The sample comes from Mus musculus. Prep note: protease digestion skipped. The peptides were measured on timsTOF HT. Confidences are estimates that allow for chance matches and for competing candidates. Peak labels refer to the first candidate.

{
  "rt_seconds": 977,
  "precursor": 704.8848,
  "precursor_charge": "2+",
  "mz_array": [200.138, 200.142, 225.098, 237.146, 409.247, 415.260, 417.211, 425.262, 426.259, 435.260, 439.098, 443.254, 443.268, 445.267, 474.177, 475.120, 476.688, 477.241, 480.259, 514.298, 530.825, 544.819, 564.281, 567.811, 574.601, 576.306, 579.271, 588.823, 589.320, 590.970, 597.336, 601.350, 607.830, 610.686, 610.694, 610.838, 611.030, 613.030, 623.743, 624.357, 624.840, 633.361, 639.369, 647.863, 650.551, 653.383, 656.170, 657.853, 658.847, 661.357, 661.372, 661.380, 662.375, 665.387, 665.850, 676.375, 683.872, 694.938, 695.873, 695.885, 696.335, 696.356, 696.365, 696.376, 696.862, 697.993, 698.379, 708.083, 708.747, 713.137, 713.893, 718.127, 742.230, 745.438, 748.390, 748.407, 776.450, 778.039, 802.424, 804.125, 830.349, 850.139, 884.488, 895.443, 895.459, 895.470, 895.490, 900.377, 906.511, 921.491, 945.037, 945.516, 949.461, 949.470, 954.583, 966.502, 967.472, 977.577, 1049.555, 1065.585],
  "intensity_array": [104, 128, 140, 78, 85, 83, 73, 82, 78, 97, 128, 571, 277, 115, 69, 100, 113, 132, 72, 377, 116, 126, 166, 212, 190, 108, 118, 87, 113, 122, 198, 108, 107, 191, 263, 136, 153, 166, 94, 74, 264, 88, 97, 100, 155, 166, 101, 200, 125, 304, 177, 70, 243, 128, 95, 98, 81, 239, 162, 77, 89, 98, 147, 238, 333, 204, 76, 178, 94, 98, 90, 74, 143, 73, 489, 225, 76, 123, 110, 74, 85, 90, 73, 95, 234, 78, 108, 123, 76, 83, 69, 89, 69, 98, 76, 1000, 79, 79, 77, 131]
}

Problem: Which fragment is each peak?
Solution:
m/z 477.241: y4
m/z 661.357: y6
m/z 748.390: y7
m/z 895.459: y8
m/z 966.502: y9
m/z 1065.585: y10
m/z 597.336: y11^2
m/z 676.375: y13^2
m/z 443.268: b5
m/z 514.298: b6
m/z 661.372: b7
m/z 748.407: b8
m/z 544.819: b11^2
m/z 949.470: y9-17
m/z 588.823: y11-17^2
m/z 802.424: b9-17
m/z 695.873: precursor-18^2
m/z 696.365: precursor-17^2
m/z 589.320: y11-17^2 13C

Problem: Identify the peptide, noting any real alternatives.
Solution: GSAKVAFSAIRSTN, 0.99

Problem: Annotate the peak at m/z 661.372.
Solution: What appears at m/z 661.372 is b7, namely the first 7 residues (GSAKVAF), charge 1+.

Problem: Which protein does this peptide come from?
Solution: Cerebellin-1 (Cbln1, Q9R171), residues 58 to 71.